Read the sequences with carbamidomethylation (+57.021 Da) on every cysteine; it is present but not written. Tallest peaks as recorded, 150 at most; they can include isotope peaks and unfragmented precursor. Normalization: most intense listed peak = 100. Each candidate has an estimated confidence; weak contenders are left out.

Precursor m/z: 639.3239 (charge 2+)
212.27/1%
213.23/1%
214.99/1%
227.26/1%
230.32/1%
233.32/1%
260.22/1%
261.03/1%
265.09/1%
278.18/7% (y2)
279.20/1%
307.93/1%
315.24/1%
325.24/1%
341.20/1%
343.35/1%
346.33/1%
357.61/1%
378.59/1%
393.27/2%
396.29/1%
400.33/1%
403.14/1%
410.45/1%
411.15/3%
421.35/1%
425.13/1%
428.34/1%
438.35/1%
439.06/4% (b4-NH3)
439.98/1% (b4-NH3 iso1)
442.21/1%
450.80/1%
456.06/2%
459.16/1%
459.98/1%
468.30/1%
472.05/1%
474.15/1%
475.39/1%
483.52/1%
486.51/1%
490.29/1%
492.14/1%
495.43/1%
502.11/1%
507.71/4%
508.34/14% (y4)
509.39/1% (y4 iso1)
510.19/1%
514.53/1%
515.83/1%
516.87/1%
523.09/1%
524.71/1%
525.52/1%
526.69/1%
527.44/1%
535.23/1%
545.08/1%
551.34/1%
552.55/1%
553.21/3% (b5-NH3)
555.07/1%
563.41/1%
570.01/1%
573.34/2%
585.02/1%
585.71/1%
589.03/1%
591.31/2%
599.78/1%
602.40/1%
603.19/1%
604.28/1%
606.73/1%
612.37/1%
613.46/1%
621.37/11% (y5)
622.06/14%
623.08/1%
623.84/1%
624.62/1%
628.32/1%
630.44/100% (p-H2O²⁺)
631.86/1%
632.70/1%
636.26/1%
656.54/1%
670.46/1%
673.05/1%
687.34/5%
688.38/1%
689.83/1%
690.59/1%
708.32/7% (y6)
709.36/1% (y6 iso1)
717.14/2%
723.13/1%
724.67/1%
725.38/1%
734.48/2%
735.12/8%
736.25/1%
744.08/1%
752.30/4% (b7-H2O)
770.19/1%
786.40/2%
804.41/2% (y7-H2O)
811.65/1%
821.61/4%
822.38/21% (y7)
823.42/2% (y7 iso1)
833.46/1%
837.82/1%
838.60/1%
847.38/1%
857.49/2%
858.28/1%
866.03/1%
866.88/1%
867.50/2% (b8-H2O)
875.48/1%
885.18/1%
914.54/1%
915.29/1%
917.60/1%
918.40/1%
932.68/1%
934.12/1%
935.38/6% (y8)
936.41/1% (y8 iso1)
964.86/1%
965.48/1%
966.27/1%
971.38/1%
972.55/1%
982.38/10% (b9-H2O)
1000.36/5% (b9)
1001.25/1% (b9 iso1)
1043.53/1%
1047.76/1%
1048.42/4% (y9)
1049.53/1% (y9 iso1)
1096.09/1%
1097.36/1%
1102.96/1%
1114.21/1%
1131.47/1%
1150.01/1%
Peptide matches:
#1 QTLINSIN[Deamidated]DMK | 0.98
Mods: deamidation on N8
Formula: C53H92N14O20S
Calculated monoisotopic mass: 1276.6333 Da
Cleavages seen: 7 of 10
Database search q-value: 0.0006
Source protein: Major ampullate spidroin 3B variant 1 (MaSp3B1, A0A8X6QY90)
Residues: 65-75
Species: Nephila pilipes
Order not fixed by the main ion series: Q1-T2, N8-D9, M10-K11

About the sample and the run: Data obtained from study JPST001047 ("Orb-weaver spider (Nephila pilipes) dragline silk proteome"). The sample is from Nephila pilipes. Sample conditions: material: dragline silk. Digestion protease: trypsin. MS used: LTQ Orbitrap. The fragment scans are low resolution (about ±0.5 m/z).